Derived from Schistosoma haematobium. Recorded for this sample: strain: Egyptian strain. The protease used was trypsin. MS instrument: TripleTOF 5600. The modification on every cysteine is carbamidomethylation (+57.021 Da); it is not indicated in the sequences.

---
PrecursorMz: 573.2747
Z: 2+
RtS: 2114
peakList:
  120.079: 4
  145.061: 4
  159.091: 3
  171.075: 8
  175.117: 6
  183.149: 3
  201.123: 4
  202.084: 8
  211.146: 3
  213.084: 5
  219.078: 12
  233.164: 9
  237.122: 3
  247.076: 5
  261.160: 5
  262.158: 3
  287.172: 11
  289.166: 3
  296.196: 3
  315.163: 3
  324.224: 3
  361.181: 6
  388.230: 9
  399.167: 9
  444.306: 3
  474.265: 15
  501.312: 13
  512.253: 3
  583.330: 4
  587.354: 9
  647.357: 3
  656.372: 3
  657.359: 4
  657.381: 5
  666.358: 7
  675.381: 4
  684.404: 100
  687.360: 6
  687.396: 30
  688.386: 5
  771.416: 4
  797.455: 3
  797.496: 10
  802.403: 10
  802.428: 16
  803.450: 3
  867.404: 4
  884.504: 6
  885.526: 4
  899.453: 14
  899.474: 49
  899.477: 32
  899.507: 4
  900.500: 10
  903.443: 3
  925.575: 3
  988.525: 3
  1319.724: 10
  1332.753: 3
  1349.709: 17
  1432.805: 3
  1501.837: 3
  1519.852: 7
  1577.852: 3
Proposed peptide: DMPDWLVNR [0.99]
Mods: none
Molecular formula: C50H76N14O15S
Calculated mass: 1144.5335 Da
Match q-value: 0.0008
Ions assigned:
ion	m/z
imm. W	159.091
y1	175.117
a2	219.078
b2	247.076
y2	289.166
y3	388.230
internal-PDW	399.167
y4	501.312
internal-PDWL	512.253
y5	687.396
y6	802.428
y7	899.474